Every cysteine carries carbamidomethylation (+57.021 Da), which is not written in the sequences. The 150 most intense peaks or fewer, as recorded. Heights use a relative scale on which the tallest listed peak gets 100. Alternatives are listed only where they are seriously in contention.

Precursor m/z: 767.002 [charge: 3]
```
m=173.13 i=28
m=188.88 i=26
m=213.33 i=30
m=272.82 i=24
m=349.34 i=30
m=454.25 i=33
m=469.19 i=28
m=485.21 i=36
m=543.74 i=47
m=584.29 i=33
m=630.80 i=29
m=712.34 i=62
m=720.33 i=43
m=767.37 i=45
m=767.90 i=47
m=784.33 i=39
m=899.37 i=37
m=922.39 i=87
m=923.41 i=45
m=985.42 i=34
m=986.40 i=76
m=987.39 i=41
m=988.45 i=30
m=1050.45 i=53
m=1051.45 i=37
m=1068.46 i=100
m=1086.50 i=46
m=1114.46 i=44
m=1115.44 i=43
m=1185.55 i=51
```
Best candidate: FHAEVQGTDTVQSDSIDM(+15.99)M(+15.99)R
Chance of being right: 99%
Molecular formula: C93H147N27O37S2; Monoisotopic mass: 2297.9893 Da; Share of listed intensity explained: 65%; Bonds covered: 10 of 19; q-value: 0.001; Precursor neutral mass: 2297.984 Da; Order not shown by the fragments: F1-E4, G7-D9, S15-D17, M18-R20
Peak identities:
m/z 469.19: y3
m/z 485.21: b4
m/z 543.74: b10 2+
m/z 584.29: b5
m/z 712.34: b6
m/z 720.33: y6-CH4SO
m/z 784.33: y6
m/z 899.37: y7
m/z 922.39: y8-CH4SO
m/z 985.42: b9
m/z 986.40: y8
m/z 1050.45: y9-CH4SO
m/z 1051.45: y9-CH4SO 13C
m/z 1068.46: b10-H2O
m/z 1086.50: b10
m/z 1114.46: y9
m/z 1185.55: b11

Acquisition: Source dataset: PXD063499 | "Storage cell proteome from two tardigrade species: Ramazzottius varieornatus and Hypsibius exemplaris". Species in the dataset: Ramazzottius varieornatus and Hypsibius exemplaris. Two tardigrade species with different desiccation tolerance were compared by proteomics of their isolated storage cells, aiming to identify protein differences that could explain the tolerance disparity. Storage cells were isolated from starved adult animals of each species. Experimental condition: material: storage cells; treatment: starved 48 h. The peptides come from proteins digested with trypsin. The spectra come from Orbitrap Exploris 480, and fragmentation was by HCD.